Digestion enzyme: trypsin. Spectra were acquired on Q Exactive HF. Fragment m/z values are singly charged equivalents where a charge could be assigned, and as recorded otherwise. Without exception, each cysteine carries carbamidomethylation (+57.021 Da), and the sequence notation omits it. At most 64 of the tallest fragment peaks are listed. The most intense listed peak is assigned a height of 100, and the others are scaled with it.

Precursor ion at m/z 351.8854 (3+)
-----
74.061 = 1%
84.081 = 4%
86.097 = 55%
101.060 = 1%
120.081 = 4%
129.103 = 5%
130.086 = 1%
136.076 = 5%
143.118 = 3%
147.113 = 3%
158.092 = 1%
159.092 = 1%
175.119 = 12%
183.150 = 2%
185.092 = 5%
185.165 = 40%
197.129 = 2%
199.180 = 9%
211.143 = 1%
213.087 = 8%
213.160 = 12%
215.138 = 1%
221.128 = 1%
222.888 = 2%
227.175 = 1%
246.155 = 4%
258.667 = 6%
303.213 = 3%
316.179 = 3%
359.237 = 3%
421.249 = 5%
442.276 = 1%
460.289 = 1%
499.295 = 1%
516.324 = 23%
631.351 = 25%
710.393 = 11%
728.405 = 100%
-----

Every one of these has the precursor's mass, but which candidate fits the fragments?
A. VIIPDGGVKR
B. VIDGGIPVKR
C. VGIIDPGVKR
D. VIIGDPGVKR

A, VIIPDGGVKR. Number of matched b and y ions: 9 for A, 4 for B, 2 for C and 5 for D.

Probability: 99%
Marked peaks: 728.405 y7; 86.097 immonium L/I; 185.165 a2; 631.351 y6; 516.324 y5; 213.160 b2; 175.119 y1; 710.393 y7-H2O; 199.180 II-CO internal; 213.087 PD internal; 258.667 y5 2+; 185.092 PD-CO internal; 421.249 y8 2+; 84.081 immonium K-NH3; 316.179 y6 2+; 303.213 y2; 183.150 IP-CO internal; 499.295 y5-NH3; 227.175 II internal; 442.276 y4-NH3; 211.143 IP internal; 158.092 y1-NH3